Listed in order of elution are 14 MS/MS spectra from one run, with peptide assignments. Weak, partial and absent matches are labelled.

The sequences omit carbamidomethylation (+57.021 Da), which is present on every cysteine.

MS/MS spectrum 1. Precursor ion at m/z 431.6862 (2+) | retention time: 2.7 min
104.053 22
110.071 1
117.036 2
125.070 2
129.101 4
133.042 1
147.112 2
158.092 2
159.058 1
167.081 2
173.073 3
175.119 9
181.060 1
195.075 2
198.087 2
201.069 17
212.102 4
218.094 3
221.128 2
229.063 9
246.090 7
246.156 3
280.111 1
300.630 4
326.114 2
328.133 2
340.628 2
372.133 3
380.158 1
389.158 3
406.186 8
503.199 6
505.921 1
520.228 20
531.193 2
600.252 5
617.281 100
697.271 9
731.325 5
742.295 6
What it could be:
- MNPNCAR | 0.99
Explained intensity: 76% | Bonds covered: 6 of 6 | Neutral mass: 861.358 Da | Order not fixed by the main ion series: none
Fragment ions: imm M = 104.053 | imm C(cam) = 133.042 | y1-NH3+ = 158.092 | y1+ = 175.119 | int(NP) = 212.102 | a2+ = 218.094 | b2-NH3+ = 229.063 | b2+ = 246.090 | y2+ = 246.156 | y5-NH3++ = 300.630 | b3-NH3+ = 326.114 | int(PNC) = 372.133 | y3-NH3+ = 389.158 | y3+ = 406.186 | y4-NH3+ = 503.199 | y4+ = 520.228 | y5-NH3+ = 600.252 | y5+ = 617.281 | y6+ = 731.325

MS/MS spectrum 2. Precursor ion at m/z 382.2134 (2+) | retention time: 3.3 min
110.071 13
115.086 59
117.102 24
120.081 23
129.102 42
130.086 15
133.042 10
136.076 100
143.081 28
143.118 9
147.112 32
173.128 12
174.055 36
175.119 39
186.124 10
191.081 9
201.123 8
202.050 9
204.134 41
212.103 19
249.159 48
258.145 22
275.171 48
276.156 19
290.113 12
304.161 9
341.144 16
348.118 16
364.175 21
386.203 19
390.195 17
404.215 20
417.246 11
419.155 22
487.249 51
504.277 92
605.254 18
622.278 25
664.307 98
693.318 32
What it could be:
- ISSLSEK | 0.35
- LSSISEK | 0.20
- LSSLSEK | 0.20
Mass alone cannot separate the I and L versions.
Neutral mass: 762.412 Da
Fragment ions for the first candidate: y1-H2O+ = 129.102 | y1-NH3+ = 130.086 | y1+ = 147.112 | a2+ = 173.128 | b2+ = 201.123 | y2-H2O+ = 258.145 | y2+ = 276.156

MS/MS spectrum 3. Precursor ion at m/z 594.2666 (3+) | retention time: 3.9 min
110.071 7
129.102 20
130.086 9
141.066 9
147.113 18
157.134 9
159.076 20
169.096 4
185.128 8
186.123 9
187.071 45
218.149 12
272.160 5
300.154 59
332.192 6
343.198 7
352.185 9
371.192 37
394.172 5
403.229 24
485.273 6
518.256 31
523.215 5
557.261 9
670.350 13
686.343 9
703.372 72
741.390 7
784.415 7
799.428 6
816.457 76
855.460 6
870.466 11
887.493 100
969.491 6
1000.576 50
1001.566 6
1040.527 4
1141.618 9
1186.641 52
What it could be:
- KDGDMHSSSLTVECSK | 0.60
Neutral mass: 1779.778 Da
Fragment ions: imm H = 110.071 | y1-H2O+ = 129.102 | y1-NH3+ = 130.086 | y1+ = 147.113 | y3+ = 394.172 | y4+ = 523.215

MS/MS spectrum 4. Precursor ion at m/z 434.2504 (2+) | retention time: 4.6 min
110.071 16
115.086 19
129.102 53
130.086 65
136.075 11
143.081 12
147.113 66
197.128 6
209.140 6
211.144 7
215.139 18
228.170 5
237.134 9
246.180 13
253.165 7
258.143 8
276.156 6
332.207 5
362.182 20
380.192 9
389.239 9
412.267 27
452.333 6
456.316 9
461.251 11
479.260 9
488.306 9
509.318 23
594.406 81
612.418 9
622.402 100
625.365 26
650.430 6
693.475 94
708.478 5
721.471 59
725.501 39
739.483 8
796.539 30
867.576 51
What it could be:
- LEHVLEK | 0.99
Explained intensity: 34% | Bonds covered: 5 of 6 | Neutral mass: 866.486 Da | Order not fixed by the main ion series: L1-E2
Fragment ions: imm H = 110.071 | y1-H2O+ = 129.102 | y1-NH3+ = 130.086 | y1+ = 147.113 | a2+ = 215.139 | y2-H2O+ = 258.143 | y2+ = 276.156 | b3-H2O+ = 362.182 | b3+ = 380.192 | y3+ = 389.239 | b4-H2O+ = 461.251 | b4+ = 479.260 | y4+ = 488.306 | y5+ = 625.365

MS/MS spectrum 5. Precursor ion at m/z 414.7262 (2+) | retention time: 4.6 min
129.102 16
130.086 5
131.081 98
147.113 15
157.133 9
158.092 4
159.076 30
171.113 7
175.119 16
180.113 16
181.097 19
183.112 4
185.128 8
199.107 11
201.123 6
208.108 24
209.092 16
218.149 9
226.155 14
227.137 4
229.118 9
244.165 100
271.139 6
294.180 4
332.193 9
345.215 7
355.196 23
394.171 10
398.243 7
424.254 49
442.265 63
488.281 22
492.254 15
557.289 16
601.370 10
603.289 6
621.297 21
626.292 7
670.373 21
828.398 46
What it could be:
- SALDPTPK | 0.99
Explained intensity: 65% | Bonds covered: 6 of 7 | Neutral mass: 827.438 Da | Order not fixed by the main ion series: S1-A2
Fragment ions: y1-H2O+ = 129.102 | y1-NH3+ = 130.086 | a2+ = 131.081 | y1+ = 147.113 | int(AL-CO) = 157.133 | b2+ = 159.076 | int(PT-CO) = 171.113 | int(PT-H2O) = 181.097 | int(AL) = 185.128 | int(PT) = 199.107 | int(LD-CO) = 201.123 | y2-H2O+ = 226.155 | y2-NH3+ = 227.137 | int(LD) = 229.118 | y2+ = 244.165 | y3+ = 345.215 | y4-H2O+ = 424.254 | y4+ = 442.265 | y5+ = 557.289 | y6+ = 670.373

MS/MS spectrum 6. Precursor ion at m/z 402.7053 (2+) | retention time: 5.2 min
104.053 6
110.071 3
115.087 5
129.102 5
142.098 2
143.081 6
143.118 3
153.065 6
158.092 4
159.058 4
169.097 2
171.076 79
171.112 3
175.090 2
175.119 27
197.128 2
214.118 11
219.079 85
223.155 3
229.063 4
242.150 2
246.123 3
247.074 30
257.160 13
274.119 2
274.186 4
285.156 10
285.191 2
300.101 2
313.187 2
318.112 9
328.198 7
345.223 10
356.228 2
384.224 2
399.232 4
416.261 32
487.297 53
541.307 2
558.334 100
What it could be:
- DMAAAAVR | 0.99
Explained intensity: 79% | Bonds covered: 6 of 7 | Neutral mass: 803.396 Da | Order not fixed by the main ion series: D1-M2
Fragment ions: imm M = 104.053 | int(AA-CO) = 115.087 | int(AA) = 143.081 | int(AV-CO) = 143.118 | y1-NH3+ = 158.092 | int(AV) = 171.112 | y1+ = 175.119 | int(AAA) = 214.118 | a2+ = 219.079 | b2-H2O+ = 229.063 | int(AAV) = 242.150 | b2+ = 247.074 | y2-NH3+ = 257.160 | int(MAA) = 274.119 | y2+ = 274.186 | int(AAAA) = 285.156 | b3-H2O+ = 300.101 | int(AAAV) = 313.187 | b3+ = 318.112 | y3-NH3+ = 328.198 | y3+ = 345.223 | y4-NH3+ = 399.232 | y4+ = 416.261 | y5+ = 487.297 | y6-NH3+ = 541.307 | y6+ = 558.334

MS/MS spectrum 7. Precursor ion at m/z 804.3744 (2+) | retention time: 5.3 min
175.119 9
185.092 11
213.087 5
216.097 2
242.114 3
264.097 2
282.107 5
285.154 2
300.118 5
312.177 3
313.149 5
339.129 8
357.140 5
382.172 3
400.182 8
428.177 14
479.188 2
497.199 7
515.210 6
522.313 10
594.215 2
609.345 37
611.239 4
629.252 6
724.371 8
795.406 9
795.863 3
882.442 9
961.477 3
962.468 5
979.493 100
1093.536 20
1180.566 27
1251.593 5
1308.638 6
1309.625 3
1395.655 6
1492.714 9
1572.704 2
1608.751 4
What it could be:
- DPSGASNPSADSPLHR | 0.99
Explained intensity: 94% | Bonds covered: 14 of 15 | Neutral mass: 1606.734 Da | Order not fixed by the main ion series: P13-L14
Fragment ions: y1+ = 175.119 | a2+ = 185.092 | b2+ = 213.087 | int(SGA) = 216.097 | int(PSG) = 242.114 | b3-H2O+ = 282.107 | b3+ = 300.118 | y2+ = 312.177 | int(PSGA) = 313.149 | b4-H2O+ = 339.129 | b4+ = 357.140 | a5+ = 400.182 | b5+ = 428.177 | b6-H2O+ = 497.199 | b6+ = 515.210 | y4+ = 522.313 | y5+ = 609.345 | b7-H2O+ = 611.239 | b7+ = 629.252 | y6+ = 724.371 | y7+ = 795.406 | parent-NH3++ = 795.863 | y8+ = 882.442 | y9-H2O+ = 961.477 | y9-NH3+ = 962.468 | y9+ = 979.493 | y10+ = 1093.536 | y11+ = 1180.566 | y12+ = 1251.593 | y13+ = 1308.638 | y14+ = 1395.655 | y15+ = 1492.714

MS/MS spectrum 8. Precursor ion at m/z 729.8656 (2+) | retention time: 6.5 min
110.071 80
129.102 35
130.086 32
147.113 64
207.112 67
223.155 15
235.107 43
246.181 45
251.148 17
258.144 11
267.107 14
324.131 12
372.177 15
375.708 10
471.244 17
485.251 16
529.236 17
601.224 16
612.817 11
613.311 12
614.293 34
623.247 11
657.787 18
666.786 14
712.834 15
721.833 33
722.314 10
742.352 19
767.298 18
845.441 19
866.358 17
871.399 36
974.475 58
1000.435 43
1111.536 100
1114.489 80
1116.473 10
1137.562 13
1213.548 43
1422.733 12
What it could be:
- SFLHEQEENVVK | 0.99
Explained intensity: 73% | Bonds covered: 10 of 11 | Neutral mass: 1457.717 Da | Order not fixed by the main ion series: S1-F2
Fragment ions: imm H = 110.071 | y1-H2O+ = 129.102 | y1-NH3+ = 130.086 | y1+ = 147.113 | a2+ = 207.112 | b2+ = 235.107 | y2+ = 246.181 | int(HE) = 267.107 | b4+ = 485.251 | y10++ = 612.817 | b5+ = 614.293 | b6+ = 742.352 | y7+ = 845.441 | b7+ = 871.399 | y8+ = 974.475 | b8+ = 1000.435 | y9+ = 1111.536 | b9+ = 1114.489 | b10+ = 1213.548

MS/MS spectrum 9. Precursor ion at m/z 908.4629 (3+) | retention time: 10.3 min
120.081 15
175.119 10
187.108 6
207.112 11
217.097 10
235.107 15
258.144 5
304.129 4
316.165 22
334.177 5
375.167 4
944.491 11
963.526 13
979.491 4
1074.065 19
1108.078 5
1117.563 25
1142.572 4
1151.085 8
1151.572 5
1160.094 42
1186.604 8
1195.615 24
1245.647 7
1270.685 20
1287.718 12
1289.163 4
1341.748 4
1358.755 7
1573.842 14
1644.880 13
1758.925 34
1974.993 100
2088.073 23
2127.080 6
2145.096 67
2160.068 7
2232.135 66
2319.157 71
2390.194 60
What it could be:
- FSVASSGLSENASQAPARPLSTNLYR | 0.99
Explained intensity: 90% | Bonds covered: 15 of 25 | Neutral mass: 2722.367 Da | Order not fixed by the main ion series: F1-S2, S13-Q14, P16-R18, P19-Y25
Fragment ions: imm F = 120.081 | y1+ = 175.119 | int(SV) = 187.108 | a2+ = 207.112 | b2-H2O+ = 217.097 | b2+ = 235.107 | int(SVA) = 258.144 | b3-H2O+ = 316.165 | b3+ = 334.177 | y17++ = 944.491 | y8+ = 963.526 | y18-NH3++ = 979.491 | y22-H2O++ = 1151.085 | y22-NH3++ = 1151.572 | y22++ = 1160.094 | y23-H2O++ = 1186.604 | y23++ = 1195.615 | y11-NH3+ = 1270.685 | y11+ = 1287.718 | y12+ = 1358.755 | y14+ = 1573.842 | y15+ = 1644.880 | y16+ = 1758.925 | y18+ = 1974.993 | y19+ = 2088.073 | y20-H2O+ = 2127.080 | y20+ = 2145.096 | y21+ = 2232.135 | y22+ = 2319.157 | y23+ = 2390.194

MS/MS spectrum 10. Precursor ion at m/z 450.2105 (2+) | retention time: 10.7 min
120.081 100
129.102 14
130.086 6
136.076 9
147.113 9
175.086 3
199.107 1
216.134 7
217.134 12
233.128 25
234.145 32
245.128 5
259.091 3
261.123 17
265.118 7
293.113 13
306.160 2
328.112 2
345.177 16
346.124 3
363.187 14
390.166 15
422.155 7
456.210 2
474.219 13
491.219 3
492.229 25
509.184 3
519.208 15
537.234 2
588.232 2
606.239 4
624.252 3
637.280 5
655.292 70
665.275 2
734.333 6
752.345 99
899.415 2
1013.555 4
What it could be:
- MIYEESK | 0.99
Explained intensity: 44% | Bonds covered: 5 of 6 | Neutral mass: 898.406 Da | Order not fixed by the main ion series: M1-I2
Fragment ions: y1-H2O+ = 129.102 | y1-NH3+ = 130.086 | imm Y = 136.076 | y1+ = 147.113 | y2-H2O+ = 216.134 | a2+ = 217.134 | y2+ = 234.145 | b2+ = 245.128 | int(EES-H2O) = 328.112 | y3-H2O+ = 345.177 | int(EES) = 346.124 | y3+ = 363.187 | int(YEE) = 422.155 | y4-H2O+ = 474.219 | y4+ = 492.229 | int(YEES) = 509.184 | b4+ = 537.234 | y5-H2O+ = 637.280 | y5+ = 655.292 | parent+ = 899.415

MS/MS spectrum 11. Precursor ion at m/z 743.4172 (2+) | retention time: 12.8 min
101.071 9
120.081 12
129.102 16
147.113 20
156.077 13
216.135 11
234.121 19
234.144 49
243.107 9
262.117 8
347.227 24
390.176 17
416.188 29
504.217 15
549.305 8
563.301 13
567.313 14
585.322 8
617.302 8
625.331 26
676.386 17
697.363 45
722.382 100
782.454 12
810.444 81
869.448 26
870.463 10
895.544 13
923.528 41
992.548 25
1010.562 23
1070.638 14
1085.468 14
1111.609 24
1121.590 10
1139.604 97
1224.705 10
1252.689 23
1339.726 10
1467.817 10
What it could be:
- SGRDPLAILSEISK | 0.99
Explained intensity: 63% | Bonds covered: 8 of 13 | Neutral mass: 1484.820 Da | Order not fixed by the main ion series: S1-D4, P5-A7
Fragment ions: y1-H2O+ = 129.102 | y1+ = 147.113 | y2-H2O+ = 216.135 | y2+ = 234.144 | y3+ = 347.227 | b4+ = 416.188 | y5+ = 563.301 | y6+ = 676.386 | b7+ = 697.363 | a8+ = 782.454 | b8+ = 810.444 | b9+ = 923.528 | b10-H2O+ = 992.548 | b10+ = 1010.562 | y10+ = 1070.638 | a11+ = 1111.609 | b11-H2O+ = 1121.590 | b11+ = 1139.604 | b12+ = 1252.689 | b13+ = 1339.726

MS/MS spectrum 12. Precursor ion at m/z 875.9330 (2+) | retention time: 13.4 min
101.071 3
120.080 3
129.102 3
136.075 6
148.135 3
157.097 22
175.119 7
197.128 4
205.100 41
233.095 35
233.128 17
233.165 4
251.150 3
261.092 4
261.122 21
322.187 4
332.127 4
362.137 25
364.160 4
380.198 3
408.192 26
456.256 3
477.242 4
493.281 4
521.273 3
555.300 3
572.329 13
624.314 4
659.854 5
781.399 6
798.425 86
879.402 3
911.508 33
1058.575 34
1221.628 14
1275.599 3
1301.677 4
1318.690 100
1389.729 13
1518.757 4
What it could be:
- TMEAPYFLPEHIFR | 0.99
Explained intensity: 90% | Bonds covered: 10 of 13 | Neutral mass: 1749.851 Da | Order not fixed by the main ion series: T1-M2, P9-E10, H11-I12
Fragment ions: imm F = 120.080 | imm Y = 136.075 | y1+ = 175.119 | a2+ = 205.100 | b2+ = 233.095 | int(PY-CO) = 233.128 | int(HI) = 251.150 | int(ME) = 261.092 | int(PY) = 261.122 | y2+ = 322.187 | int(MEA) = 332.127 | b3+ = 362.137 | int(PEH) = 364.160 | int(PYF) = 408.192 | y7++ = 456.256 | int(LPEH) = 477.242 | y8-NH3++ = 521.273 | y4-NH3+ = 555.300 | y4+ = 572.329 | int(PEHIF) = 624.314 | y10++ = 659.854 | y6-NH3+ = 781.399 | y6+ = 798.425 | y7+ = 911.508 | y8+ = 1058.575 | y9+ = 1221.628 | y10+ = 1318.690 | y11+ = 1389.729 | y12+ = 1518.757

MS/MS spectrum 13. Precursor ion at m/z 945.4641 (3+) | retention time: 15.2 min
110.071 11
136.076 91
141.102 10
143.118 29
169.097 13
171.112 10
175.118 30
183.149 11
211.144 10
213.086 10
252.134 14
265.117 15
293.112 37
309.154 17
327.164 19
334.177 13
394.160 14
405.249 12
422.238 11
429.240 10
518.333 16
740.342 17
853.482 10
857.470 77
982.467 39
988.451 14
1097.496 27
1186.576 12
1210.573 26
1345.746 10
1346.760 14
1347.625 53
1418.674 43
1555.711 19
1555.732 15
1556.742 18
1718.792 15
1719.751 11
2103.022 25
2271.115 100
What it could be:
- GIYETPAGTILYHAHLDIEAFTMDR | 0.99
Explained intensity: 72% | Bonds covered: 14 of 24 | Neutral mass: 2833.370 Da | Order not fixed by the main ion series: G1-I2, P6-A7, G8-L11, I18-E19, A20-D24
Fragment ions: imm H = 110.071 | imm Y = 136.076 | int(PA-CO) = 141.102 | a2+ = 143.118 | int(PA) = 169.097 | b2+ = 171.112 | y1+ = 175.118 | int(YE-CO) = 265.117 | int(YE) = 293.112 | int(TPAG) = 327.164 | b3+ = 334.177 | int(YET) = 394.160 | y6+ = 740.342 | y8+ = 982.467 | y9+ = 1097.496 | y21++ = 1186.576 | y10+ = 1210.573 | y11+ = 1347.625 | y12+ = 1418.674 | y13+ = 1555.732 | y13+ isotope = 1556.742 | y14+ = 1718.792 | y18+ = 2103.022 | y20+ = 2271.115

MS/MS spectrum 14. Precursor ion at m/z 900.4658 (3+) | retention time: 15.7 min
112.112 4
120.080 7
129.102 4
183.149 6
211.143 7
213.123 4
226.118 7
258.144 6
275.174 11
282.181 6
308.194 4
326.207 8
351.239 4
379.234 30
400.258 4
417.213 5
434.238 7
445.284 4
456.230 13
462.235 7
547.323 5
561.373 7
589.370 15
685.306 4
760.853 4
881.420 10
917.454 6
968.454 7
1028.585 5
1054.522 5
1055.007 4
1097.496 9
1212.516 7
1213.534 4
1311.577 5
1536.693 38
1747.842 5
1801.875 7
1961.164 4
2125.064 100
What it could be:
- SGLFGLPPLAPLPQVDESPVNDSHGR | 0.90
Explained intensity: 75% | Bonds covered: 11 of 25 | Neutral mass: 2698.376 Da | Order not fixed by the main ion series: S1-L3, F4-G5, P7-L12, P13-Q14, P19-V20, N21-D22, S23-R26
Fragment ions: imm F = 120.080 | int(LP-CO) = 183.149 | int(LP) = 211.143 | int(PQ) = 226.118 | b3+ = 258.144 | int(PLA) = 282.181 | int(LPP) = 308.194 | int(PPLA) = 379.234 | a5+ = 434.238 | y4+ = 456.230 | b5+ = 462.235 | int(PPLAPL) = 589.370 | y6+ = 685.306 | y8+ = 881.420 | y9+ = 968.454 | y20-NH3++ = 1054.522 | y10+ = 1097.496 | y11+ = 1212.516 | y12+ = 1311.577 | y14+ = 1536.693 | y20+ = 2125.064

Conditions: enzyme=trypsin. For these measurements the instrument was Orbitrap Fusion Lumos.